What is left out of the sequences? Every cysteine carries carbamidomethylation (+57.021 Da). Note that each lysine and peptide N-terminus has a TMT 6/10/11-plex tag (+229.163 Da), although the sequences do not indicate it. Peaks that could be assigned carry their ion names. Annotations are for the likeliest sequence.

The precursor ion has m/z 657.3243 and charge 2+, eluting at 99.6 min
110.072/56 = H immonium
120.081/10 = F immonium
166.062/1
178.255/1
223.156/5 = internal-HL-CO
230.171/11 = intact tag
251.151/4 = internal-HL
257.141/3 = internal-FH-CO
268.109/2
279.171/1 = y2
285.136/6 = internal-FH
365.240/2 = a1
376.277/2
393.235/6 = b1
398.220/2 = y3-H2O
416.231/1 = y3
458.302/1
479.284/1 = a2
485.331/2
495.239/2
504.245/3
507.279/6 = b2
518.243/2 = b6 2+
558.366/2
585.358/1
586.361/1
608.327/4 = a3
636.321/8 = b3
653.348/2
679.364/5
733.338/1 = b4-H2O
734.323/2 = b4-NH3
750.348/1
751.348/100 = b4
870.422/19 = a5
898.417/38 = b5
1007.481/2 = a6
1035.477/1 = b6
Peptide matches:
1) YNEDFHLF (prob. 99%)
Chemical formula: C60[13C]4H85N12[15N]O17
Monoisotopic mass: 1312.6291 Da
Precursor error: +3.8 ppm
Bond coverage: 6 of 7
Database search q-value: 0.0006
Measured neutral mass: 1312.634 Da
Termini: one end was not made by the enzyme

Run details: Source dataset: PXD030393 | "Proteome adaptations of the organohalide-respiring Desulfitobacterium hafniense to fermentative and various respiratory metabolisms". Species sampled: Desulfitobacterium hafniense DCB-2. Sample details: strain: DCB-2; material: cells; extract: OFF-Gel peptide fraction; fraction: 01. The protease here was trypsin. Spectra were acquired by HCD fragmentation; the instrument was Orbitrap Fusion Lumos.